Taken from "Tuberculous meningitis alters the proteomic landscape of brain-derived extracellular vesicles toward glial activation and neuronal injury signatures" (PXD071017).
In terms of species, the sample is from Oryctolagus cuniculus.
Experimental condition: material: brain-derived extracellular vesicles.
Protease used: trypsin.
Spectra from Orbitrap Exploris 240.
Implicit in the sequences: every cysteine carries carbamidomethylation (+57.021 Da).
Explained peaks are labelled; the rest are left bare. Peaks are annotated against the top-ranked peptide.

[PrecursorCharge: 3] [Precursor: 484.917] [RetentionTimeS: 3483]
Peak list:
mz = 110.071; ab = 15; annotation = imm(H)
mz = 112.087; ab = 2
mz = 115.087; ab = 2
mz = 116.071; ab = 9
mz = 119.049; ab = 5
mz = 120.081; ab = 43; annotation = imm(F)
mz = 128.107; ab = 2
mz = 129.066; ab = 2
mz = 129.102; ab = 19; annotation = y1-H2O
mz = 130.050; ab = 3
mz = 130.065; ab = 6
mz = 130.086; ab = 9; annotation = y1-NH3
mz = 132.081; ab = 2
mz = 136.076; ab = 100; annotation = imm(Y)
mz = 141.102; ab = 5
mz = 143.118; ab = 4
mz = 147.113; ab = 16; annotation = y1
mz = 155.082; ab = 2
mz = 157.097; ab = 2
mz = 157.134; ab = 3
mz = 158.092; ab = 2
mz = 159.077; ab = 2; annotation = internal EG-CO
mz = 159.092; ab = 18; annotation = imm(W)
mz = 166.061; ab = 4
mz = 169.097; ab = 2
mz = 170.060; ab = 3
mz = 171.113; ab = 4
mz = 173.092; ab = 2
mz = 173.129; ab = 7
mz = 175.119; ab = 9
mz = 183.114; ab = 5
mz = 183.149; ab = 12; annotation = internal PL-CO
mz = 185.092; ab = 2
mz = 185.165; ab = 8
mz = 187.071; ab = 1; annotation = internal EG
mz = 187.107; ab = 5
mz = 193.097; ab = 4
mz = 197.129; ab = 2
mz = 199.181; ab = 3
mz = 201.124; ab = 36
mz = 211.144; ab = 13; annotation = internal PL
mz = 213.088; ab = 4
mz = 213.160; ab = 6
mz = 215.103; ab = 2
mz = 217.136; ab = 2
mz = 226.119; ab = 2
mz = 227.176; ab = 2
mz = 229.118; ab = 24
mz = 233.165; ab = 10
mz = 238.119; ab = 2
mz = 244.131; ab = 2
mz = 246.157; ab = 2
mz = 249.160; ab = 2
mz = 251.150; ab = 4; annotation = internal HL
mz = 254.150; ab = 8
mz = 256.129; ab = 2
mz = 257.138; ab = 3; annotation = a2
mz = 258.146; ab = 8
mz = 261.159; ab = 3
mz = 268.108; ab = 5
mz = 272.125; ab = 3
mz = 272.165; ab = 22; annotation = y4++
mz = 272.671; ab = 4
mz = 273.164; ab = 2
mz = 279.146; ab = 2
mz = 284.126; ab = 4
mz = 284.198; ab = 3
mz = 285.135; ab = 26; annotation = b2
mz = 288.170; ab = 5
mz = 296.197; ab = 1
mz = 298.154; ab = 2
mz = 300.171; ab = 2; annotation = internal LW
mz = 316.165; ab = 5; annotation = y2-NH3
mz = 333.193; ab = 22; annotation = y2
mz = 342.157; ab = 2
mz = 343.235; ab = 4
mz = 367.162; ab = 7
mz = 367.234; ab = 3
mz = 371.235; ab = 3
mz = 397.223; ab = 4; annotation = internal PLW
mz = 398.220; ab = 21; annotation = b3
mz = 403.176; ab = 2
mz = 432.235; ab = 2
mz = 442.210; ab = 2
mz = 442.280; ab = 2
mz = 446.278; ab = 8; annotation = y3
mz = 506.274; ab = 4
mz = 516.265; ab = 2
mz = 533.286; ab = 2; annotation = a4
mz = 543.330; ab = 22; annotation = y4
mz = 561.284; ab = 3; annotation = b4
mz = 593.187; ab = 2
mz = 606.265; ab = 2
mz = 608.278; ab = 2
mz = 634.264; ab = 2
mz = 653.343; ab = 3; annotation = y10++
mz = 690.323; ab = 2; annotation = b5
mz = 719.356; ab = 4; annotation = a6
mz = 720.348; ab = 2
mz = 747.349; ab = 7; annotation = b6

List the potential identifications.
FHLYEGYPLWK - 0.99

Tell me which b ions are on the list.
b2, b3, b4, b5 and b6.

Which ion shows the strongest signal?
The ion imm(Y) accounts for m/z 136.076: the immonium ion of tyrosine.